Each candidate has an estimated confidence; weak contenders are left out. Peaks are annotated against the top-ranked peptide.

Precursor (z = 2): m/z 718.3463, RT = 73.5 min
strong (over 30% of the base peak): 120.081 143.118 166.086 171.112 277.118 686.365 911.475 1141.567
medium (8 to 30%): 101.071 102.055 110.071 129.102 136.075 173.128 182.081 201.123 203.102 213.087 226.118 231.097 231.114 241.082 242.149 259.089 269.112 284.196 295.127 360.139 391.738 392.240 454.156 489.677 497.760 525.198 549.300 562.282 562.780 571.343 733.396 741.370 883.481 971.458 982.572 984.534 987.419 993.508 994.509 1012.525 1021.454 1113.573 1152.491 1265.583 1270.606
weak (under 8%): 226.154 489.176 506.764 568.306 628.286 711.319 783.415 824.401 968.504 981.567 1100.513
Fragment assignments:
y1+ 166.086
y2+ 295.127
y8+ 1021.454
y9+ 1152.491
y10+ 1265.583
b2+ 171.112
b3+ 284.196
b5+ 571.343
b6+ 686.365
b7+ 783.415
b8+ 911.475
b9+ 1012.525
b9++ 506.764
b10+ 1141.567
b11+ 1270.606
y2-H2O+ 277.118
b9-H2O+ 994.509
b9-H2O++ 497.760
b10-H2O++ 562.282
b10-NH3++ 562.780
a2+ 143.118
a8+ 883.481
a9+ 984.534
a10+ 1113.573
int TE-CO 203.102
int DP 213.087
int PQ 226.118
int TE 231.097
int TEE 360.139
imm(Q) 101.071
imm(E) 102.055
imm(F) 120.081
Rank 1: GIIMRDPQTEEF
Probability correct: 0.99
Precursor mass error: -2.3 ppm
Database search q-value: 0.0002
Organism: Homo sapiens
Precursor neutral mass: 1434.678 Da

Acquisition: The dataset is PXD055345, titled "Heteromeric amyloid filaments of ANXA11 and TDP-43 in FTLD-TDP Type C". The analysed material came from Homo sapiens. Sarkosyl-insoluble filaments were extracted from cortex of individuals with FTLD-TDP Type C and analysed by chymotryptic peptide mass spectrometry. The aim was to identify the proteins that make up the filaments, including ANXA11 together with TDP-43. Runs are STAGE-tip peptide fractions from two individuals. Sample conditions: material: prefrontal cortex, sarkosyl-insoluble filament extract; clinical group: FTLD-TDP type C; extract: sarkosyl-insoluble, chymotrypsin digest; fraction: 1. Digestion: chymotrypsin. Spectra were recorded on Q Exactive Plus using HCD fragmentation.